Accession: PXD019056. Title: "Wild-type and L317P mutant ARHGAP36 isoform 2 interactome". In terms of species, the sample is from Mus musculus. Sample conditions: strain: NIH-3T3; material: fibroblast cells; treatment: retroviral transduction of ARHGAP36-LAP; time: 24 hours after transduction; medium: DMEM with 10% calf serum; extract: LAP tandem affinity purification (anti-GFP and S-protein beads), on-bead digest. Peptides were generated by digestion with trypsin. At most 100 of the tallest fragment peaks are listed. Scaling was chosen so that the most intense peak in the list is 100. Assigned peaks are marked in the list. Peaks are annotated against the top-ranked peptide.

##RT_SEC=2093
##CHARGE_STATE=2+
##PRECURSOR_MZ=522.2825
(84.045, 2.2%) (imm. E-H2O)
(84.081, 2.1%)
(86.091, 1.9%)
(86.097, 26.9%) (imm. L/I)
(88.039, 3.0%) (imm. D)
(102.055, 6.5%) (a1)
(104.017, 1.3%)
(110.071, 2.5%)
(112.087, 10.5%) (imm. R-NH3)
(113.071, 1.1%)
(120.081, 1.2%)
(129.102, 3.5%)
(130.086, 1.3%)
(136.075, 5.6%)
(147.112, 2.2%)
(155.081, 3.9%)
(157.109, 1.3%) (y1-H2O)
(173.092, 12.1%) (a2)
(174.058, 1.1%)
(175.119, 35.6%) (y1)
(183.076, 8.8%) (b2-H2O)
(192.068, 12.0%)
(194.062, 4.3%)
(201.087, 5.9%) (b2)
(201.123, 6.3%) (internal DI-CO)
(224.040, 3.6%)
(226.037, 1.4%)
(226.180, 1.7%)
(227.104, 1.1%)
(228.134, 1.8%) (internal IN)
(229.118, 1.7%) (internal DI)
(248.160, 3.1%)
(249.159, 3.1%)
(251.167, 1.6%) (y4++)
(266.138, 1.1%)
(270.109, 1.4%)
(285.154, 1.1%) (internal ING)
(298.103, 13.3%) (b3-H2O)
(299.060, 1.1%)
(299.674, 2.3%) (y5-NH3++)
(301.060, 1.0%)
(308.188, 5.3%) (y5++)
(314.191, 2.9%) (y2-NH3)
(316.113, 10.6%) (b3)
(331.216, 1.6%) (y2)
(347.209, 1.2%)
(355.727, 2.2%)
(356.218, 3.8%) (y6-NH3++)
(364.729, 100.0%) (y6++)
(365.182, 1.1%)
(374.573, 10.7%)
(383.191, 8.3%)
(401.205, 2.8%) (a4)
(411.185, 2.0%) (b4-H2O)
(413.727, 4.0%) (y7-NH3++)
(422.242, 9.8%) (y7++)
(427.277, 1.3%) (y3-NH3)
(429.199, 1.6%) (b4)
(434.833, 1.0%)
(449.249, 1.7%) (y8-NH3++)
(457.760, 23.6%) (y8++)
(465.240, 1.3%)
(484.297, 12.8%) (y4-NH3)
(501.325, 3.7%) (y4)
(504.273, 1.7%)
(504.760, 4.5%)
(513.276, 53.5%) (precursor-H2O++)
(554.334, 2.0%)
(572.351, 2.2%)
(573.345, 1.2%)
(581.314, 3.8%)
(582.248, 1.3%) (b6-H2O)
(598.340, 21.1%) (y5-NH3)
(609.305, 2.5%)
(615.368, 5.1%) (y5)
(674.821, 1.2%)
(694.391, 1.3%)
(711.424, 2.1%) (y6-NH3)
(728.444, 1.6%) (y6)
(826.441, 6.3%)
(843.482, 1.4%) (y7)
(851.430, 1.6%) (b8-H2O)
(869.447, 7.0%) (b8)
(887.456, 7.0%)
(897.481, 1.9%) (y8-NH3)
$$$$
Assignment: EADINGLRR
Assignment confidence: 99%
Formula: C42H74N16O15 | Monoisotopic mass: 1042.5520 Da | Precursor mass error: -1.4 ppm | Share of listed intensity explained: 78% | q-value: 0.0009 | Termini: one end was not made by the enzyme